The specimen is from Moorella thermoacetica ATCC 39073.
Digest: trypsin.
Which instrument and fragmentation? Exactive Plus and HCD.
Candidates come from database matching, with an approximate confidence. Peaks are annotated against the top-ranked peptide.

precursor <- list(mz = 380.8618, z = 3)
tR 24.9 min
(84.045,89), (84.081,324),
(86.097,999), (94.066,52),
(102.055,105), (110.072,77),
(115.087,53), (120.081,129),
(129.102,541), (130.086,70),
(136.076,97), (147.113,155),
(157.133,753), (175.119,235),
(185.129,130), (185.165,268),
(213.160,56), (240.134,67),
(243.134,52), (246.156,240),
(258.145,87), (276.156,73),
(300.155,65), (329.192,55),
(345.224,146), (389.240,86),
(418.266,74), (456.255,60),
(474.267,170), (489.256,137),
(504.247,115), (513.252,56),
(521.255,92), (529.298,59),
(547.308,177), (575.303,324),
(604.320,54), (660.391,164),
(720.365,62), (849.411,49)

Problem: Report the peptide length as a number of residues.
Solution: Number of residues: 9.

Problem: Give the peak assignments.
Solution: y1 +R at 175.119; y2 +A at 246.156; y3 +V at 345.224; y4 +E at 474.267; y8(2+) at 521.255; y4-H2O at 456.255; y6-CH4SO at 720.365; y7-CH4SO at 849.411; y8-CH4SO(2+) at 489.256; imm(E-H2O) at 84.045; imm(K-NH3) at 84.081; imm(E) at 102.055; imm(Y) at 136.076

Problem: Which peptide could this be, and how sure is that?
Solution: VKEYM(ox)EVAR
Reliability: 99%

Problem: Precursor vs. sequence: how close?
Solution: The theoretical value, m/z 380.8621, yields a relative error of -0.8 ppm.

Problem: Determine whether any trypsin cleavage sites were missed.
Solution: 1, located after K2.

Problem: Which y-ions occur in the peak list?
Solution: y1, y2, y3, y4 and y8.

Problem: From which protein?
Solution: Carbon monoxide dehydrogenase/acetyl-CoA synthase subunit alpha (P27988), residues 474 to 482; number of other genes with the same peptide: 1.